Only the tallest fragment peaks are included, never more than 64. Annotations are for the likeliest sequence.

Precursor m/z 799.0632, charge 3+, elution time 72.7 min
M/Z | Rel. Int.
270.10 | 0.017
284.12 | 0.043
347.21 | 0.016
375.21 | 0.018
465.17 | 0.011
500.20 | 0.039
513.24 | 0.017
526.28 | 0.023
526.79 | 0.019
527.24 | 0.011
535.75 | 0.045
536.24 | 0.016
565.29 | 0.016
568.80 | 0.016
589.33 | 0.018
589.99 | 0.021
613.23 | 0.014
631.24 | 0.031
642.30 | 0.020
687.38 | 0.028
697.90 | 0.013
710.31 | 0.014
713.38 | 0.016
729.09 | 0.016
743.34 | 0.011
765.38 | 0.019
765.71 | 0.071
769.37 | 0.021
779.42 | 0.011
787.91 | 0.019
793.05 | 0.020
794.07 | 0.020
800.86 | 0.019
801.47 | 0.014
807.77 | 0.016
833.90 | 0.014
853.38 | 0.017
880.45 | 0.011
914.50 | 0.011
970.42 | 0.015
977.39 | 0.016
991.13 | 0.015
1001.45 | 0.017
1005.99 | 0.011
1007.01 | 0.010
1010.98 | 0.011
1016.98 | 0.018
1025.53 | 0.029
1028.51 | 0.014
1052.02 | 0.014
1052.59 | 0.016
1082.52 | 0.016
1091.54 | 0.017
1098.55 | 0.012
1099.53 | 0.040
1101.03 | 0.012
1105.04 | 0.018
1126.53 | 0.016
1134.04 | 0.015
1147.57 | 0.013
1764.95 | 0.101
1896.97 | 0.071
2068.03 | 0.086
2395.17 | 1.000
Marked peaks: 2395.17 parent, 1764.95 y17, 2068.03 y20, 500.20 b5, 631.24 b6, 687.38 y7, 526.28 y10^2+, 793.05 parent-H2O^3+, 765.38 y22^3+, 1016.98 b19-NH3^2+, 713.38 y14^2+, 970.42 b9, 613.23 b6-H2O, 1052.02 b20-H2O^2+, 1147.57 y22^2+, 914.50 y9, 1005.99 y19^2+
Interpretation: TPEGDMPIEVFGAHNLNNLAGAK [high, 90%]
Formula: C104H163N29O34S; Matched intensity: 61%; Cleavages seen: 9 of 22; Measured neutral mass: 2394.168 Da; Stretches of unproven order: P2-E3, P7-E9, V10-A13, N15-L16, N17-K23

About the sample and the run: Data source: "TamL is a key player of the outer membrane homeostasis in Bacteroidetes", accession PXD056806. Sample from Flavobacterium johnsoniae. Experimental condition: medium: CYE medium. Digestion: trypsin. The measurements were made on timsTOF Pro.